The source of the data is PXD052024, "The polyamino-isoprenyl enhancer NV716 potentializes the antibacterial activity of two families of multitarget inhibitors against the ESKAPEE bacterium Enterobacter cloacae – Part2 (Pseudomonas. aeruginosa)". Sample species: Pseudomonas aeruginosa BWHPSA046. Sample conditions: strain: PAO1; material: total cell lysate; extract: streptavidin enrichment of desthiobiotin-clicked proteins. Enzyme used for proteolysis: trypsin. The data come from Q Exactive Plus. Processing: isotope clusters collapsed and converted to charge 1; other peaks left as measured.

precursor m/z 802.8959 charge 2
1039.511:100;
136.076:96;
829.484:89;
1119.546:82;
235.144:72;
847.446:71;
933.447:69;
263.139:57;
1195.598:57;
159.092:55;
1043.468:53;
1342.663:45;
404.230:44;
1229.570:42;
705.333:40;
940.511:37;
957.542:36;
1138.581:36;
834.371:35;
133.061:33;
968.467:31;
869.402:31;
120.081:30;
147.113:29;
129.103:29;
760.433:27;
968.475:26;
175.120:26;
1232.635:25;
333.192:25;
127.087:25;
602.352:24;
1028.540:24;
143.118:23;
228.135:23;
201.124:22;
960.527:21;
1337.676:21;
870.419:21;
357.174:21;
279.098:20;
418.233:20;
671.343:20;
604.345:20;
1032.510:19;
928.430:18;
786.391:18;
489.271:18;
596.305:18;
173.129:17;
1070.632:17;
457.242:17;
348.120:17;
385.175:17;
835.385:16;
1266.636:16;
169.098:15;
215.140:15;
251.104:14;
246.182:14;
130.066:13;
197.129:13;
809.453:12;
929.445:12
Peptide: YVLSVDAADFETFK (0.90)
Mods: none | Elemental formula: C75H109N15O24 | Calculated mass: 1603.7770 Da | Error: +0.2 ppm | Explained intensity: 24% | Backbone bonds with an ion: 5 of 13 | Observed mass: 1603.777 Da
Fragment ions: 136.076 Y immonium; 235.144 a2; 263.139 b2; 1043.468 y9; 1342.663 y12; 1229.570 y11; 120.081 F immonium; 147.113 y1; 129.103 y1-18; 357.174 VDAA internal; 671.343 y5